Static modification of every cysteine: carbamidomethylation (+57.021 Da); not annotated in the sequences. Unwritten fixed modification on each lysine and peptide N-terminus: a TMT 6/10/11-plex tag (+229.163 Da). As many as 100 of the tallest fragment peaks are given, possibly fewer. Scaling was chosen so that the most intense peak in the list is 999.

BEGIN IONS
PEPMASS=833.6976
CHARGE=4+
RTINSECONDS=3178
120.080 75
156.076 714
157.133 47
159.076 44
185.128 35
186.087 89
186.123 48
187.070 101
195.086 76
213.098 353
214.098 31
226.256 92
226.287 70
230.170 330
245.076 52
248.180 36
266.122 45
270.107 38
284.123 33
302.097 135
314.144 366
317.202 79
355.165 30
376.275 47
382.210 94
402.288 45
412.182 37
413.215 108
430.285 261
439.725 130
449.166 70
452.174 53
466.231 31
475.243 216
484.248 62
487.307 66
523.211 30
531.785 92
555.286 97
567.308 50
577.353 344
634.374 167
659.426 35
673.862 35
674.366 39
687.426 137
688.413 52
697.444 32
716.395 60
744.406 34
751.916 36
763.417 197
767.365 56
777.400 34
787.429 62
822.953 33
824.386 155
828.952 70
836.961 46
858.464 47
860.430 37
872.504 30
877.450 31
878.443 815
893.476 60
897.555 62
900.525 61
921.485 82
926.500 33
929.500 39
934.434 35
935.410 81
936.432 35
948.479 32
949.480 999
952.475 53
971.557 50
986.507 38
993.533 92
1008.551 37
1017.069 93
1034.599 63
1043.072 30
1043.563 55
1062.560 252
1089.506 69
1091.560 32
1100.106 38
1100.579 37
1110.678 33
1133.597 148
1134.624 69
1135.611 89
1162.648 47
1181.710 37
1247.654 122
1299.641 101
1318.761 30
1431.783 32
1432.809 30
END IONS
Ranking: {"SIFGEDALANVSIEKPIHQGPDAAVTGH": "near certain"}
Bonds covered: 23 of 27
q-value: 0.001
From protein: Coatomer subunit beta (COPB1, P53618)
Residues: 899-926
Neutral mass: 3330.761 Da
Ion assignments: 120.080 -> Imm-F; 156.076 -> y1; 157.133 -> internal AL-CO; 159.076 -> internal TG; 185.128 -> internal AL; 186.087 -> internal AN; 187.070 -> internal GE; 195.086 -> y2-H2O; 213.098 -> y2; 230.170 -> cleaved tag; 245.076 -> internal ED; 266.122 -> internal HQ; 270.107 -> internal GPD; 284.123 -> internal PDA; 302.097 -> internal GED; 314.144 -> y3; 317.202 -> b1; 402.288 -> a2; 413.215 -> y4; 430.285 -> b2; 449.166 -> internal FGED; 484.248 -> y5; 487.307 -> internal EK; 555.286 -> y6; 577.353 -> b3; 634.374 -> b4; 687.426 -> internal SIEK; 697.444 -> internal IEKP; 763.417 -> b5; 767.365 -> y8; 824.386 -> y9; 828.952 -> y14++; 860.430 -> b6-H2O; 878.443 -> b6; 893.476 -> y15++; 921.485 -> a7; 926.500 -> b22+++; 934.434 -> y10-H2O; 935.410 -> y10-NH3; 949.480 -> b7; 993.533 -> y17++; 1008.551 -> b15-NH3++; 1017.069 -> b15++; 1043.072 -> y18++; 1062.560 -> b8; 1089.506 -> y11; 1133.597 -> b9; 1135.611 -> y20++; 1247.654 -> b10; 1299.641 -> y13

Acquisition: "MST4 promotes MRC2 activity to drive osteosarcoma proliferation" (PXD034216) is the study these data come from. Origin (species): Homo sapiens. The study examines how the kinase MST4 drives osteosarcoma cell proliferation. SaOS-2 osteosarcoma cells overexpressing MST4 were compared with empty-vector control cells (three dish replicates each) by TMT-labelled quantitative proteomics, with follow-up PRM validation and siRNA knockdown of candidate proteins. Sample conditions: strain: SaOS-2; material: osteosarcoma cells; tmt mix: MST4 overexpression and empty vector control, three replicates each. Proteins were digested with trypsin. Recorded with HCD fragmentation (instrument: Orbitrap Fusion).